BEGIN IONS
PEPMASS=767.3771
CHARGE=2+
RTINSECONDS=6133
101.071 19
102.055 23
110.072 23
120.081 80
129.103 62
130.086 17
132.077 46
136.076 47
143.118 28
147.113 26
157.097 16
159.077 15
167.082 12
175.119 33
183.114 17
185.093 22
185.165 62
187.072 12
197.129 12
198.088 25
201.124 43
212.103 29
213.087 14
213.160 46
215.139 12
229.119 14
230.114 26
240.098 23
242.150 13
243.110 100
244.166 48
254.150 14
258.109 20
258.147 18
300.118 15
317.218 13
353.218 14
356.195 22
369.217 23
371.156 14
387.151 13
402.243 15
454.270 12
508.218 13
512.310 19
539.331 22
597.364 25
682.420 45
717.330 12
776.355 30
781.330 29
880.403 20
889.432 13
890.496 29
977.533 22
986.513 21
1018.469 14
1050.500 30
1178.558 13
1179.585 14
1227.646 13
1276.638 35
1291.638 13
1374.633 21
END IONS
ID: (cam)-GQLQGLVSWGM(ox)ER (likely, 70%)
Precursor neutral mass: 1532.740 Da
Matched peaks: 101.071 [imm. Q], 102.055 [imm. E], 175.119 [y1+], 243.110 [b2+], 356.195 [b3+], 508.218 [y4+], 717.330 [y6-CH4SO+], 781.330 [y6+], 880.403 [y7+], 1050.500 [y9+], 1178.558 [y10+], 1227.646 [y11-CH4SO+], 1291.638 [y11+]

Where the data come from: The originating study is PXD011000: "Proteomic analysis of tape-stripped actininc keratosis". Biological source: Homo sapiens. Sample details: material: skin stratum corneum (tape strip); clinical group: actinic keratosis lesion. Protease used: trypsin. The mass spectrometer used was Q Exactive, with HCD as the fragmentation method.